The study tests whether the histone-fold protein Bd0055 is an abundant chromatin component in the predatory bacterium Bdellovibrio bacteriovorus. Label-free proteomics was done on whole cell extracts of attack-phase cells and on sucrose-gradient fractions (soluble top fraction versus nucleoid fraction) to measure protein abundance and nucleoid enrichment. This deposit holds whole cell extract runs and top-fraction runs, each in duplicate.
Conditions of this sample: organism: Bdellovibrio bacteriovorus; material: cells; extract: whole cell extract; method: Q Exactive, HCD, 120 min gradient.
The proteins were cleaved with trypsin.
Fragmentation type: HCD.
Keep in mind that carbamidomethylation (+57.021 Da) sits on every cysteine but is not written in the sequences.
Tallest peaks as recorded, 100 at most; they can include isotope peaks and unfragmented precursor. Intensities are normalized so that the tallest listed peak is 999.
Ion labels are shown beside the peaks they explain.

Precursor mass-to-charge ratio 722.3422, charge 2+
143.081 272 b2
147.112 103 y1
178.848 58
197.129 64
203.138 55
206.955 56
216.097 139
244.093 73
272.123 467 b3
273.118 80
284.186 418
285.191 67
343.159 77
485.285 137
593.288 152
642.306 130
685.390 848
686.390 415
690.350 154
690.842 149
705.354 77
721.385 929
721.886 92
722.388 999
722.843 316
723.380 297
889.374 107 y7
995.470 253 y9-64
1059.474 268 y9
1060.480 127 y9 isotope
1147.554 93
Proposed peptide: AAELGLDHEDM(+15.99)VK
ID confidence: probable, 90%
PTMs: oxidation on M11 | Calculated monoisotopic mass: 1442.6711 Da | Precursor mass error: -0.9 ppm | Share of listed intensity explained: 21% | Bonds covered: 5 of 12 | Protein match: Cytidylate kinase (cmk, Q6MP09) | Neutral mass: 1442.670 Da | Order not fixed by the main ion series: G5-L6, D7-V12